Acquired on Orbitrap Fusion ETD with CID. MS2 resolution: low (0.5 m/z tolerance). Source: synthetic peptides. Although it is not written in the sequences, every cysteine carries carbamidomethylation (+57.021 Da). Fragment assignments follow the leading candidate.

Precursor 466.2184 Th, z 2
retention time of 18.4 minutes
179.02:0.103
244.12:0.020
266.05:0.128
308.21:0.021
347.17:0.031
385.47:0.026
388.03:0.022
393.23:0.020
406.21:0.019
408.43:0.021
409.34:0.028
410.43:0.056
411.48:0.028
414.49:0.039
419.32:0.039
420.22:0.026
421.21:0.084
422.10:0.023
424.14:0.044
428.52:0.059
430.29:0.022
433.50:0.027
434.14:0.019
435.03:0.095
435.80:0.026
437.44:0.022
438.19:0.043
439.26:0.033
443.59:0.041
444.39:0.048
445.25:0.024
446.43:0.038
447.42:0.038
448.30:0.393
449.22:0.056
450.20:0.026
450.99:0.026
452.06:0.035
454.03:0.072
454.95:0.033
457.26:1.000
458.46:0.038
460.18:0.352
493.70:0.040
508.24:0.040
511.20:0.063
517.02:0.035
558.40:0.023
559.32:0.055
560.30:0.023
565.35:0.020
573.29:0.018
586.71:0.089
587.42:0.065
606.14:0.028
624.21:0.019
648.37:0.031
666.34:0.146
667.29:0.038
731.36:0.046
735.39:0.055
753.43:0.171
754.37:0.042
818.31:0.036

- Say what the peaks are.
  179.02 (y1), 266.05 (y2), 424.14 (y4), 511.20 (y5), 624.21 (y6), 308.21 (b3), 421.21 (b4), 508.24 (b5), 565.35 (b6), 666.34 (b7), 753.43 (b8), 406.21 (y4-H2O), 648.37 (b7-H2O), 735.39 (b8-H2O), 457.26 (p-H2O^2), 422.10 (b4 13C), 667.29 (b7 13C), 754.37 (b8 13C)

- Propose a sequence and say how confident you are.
  1) GHILSGTSC: 99%

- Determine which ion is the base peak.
  The peak at m/z 457.26 is the ion p-H2O^2, which here means the whole peptide after loss of water.